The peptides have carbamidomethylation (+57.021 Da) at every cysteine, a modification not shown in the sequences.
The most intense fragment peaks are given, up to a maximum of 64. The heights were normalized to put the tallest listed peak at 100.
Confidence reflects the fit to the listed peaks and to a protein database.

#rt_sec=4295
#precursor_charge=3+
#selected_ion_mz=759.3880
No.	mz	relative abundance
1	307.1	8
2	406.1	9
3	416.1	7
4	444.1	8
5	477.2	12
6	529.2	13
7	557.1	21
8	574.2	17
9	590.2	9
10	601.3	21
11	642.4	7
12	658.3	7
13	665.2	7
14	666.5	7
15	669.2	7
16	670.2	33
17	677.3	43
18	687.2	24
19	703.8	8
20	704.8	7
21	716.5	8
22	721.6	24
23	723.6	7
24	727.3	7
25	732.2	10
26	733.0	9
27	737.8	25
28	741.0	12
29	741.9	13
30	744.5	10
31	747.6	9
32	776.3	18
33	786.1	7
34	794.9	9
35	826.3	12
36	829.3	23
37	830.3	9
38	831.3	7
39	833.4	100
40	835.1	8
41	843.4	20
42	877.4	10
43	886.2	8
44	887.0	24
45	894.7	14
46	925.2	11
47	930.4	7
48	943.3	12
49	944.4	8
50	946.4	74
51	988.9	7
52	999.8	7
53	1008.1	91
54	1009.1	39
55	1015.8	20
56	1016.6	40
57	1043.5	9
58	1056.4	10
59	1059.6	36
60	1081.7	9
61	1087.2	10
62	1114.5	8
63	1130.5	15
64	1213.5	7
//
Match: LMNESLM(ox)LVTALNPHIGYDK selected as M+1 (prob. 60%); alternatively LMNESLM(ox)LVTALN(deam)PHIGYDK (prob. 20%); alternatively LM(ox)NESLMLVTALN(deam)PHIGYDK (prob. 5%)
Precursor neutral mass: 2275.142 Da (M+1 peak)
Fragment annotation, assuming the first: 557.1 is b5-18, 601.3 is b11-18^2, 670.2 is b6-18, 732.2 is y6, 794.9 is y14^2, 829.3 is y7, 830.3 is y7 13C, 894.7 is y16^2, 930.4 is b8-18, 943.3 is y8, 944.4 is y8 13C, 1015.8 is y18^2, 1056.4 is y9, 1081.7 is y19^2

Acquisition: Peptides were produced with trypsin as the protease. Fragmentation method: CID. Low-resolution MS/MS; allow 0.5 m/z on fragment masses.